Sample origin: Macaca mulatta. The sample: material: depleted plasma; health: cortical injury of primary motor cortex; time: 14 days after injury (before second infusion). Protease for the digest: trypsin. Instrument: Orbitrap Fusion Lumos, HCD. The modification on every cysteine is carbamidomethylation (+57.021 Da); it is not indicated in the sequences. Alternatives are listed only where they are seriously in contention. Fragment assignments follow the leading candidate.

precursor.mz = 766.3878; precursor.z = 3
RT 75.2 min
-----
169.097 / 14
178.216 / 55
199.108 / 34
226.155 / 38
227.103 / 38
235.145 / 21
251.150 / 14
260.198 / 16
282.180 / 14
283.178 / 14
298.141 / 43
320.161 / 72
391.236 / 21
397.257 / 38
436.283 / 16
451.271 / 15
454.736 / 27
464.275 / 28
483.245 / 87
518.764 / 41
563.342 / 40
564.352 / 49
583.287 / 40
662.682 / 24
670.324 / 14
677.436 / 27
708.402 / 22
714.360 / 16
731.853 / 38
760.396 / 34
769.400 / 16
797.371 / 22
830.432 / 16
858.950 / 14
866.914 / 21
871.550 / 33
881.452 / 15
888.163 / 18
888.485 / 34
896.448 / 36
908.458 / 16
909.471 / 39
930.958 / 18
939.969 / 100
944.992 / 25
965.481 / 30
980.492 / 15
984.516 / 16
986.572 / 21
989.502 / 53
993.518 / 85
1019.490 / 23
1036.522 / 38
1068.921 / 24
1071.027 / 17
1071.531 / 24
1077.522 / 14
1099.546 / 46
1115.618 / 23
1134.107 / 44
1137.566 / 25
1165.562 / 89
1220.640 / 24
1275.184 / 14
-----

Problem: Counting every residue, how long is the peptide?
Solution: Length: 20 residues.

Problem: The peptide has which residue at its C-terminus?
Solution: Lysine, K.

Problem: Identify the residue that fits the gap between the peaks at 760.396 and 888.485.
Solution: That is a gap of 128.089, so it matches lysine (K) (residue mass 128.095).

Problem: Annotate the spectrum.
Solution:
260.198,y2 +LK
397.257,y3 +H
760.396,y6 +FTD
888.485,y7 +K
1220.640,y10 +ANF
896.448,y15++
939.969,y16++ +S
989.502,y17++ +V
1071.027,y18++ +Y
714.360,y18+++
1099.546,y19++ +G
320.161,b3 +VGY
1077.522,b10
1019.490,b18++
858.950,y14-H2O++
930.958,y16-H2O++
980.492,y17-H2O++
1071.531,y18++ isotope

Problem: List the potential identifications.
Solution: VGYVSGWGRN(deam)ANFKFTDHLK
Certainty: 90%
Alternative assignments: VGYVSGWGRNAN(deam)FKFTDHLK, 5%
Positional isomers that this scan does not fully resolve.